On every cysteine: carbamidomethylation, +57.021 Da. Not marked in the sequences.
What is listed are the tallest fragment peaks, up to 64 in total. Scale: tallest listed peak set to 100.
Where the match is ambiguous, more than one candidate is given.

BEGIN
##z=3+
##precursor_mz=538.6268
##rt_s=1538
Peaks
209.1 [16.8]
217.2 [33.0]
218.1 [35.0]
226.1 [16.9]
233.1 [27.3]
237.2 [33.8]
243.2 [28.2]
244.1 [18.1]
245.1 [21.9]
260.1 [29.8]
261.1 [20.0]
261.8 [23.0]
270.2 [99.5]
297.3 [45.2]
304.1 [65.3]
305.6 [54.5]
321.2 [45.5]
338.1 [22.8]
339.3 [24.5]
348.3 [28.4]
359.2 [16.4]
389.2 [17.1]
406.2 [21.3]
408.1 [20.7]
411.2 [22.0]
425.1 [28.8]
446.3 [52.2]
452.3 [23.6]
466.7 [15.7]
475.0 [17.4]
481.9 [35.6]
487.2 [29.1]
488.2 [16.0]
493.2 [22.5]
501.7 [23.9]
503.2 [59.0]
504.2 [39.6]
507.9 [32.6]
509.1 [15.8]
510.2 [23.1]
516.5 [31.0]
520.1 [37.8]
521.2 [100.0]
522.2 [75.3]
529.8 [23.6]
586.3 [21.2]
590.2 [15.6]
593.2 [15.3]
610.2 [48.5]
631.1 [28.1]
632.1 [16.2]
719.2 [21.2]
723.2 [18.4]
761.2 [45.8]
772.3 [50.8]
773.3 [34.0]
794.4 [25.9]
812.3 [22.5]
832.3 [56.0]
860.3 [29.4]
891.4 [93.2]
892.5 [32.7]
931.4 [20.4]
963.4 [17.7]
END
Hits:
1) KSSVHAIPYQDQLK - 99%
Chemical formula: C72H116N20O22
Monoisotopic mass: 1612.8573 Da
Matched intensity: 32%
Bonds covered: 7 of 13
Protein: Uncharacterized protein YphF (yphF, P39911)
Position in protein: 26-39
Neutral mass: 1612.859 Da
Fragment ions: y2+ at 260.1, b5++ at 270.2, b6++ at 305.6, b8++ at 411.2, y7++ at 446.3, y4+ at 503.2, b5-H2O+ at 521.2, b6-NH3+ at 593.2, b6+ at 610.2, y5+ at 631.1, b7+ at 723.2, y6+ at 794.4, y7+ at 891.4, y7+ isotope at 892.5

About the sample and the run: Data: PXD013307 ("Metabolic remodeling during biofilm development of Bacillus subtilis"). The sample derives from Bacillus subtilis subsp. subtilis NCIB 3610 = ATCC 6051 = DSM 10. Recorded for this sample: strain: NCIB 3610; material: pellicle biofilm cells; time: 28 h. The peptides result from digestion with trypsin. Ions fragmented via HCD. Fragment masses are of low resolution, good to about 0.5 m/z.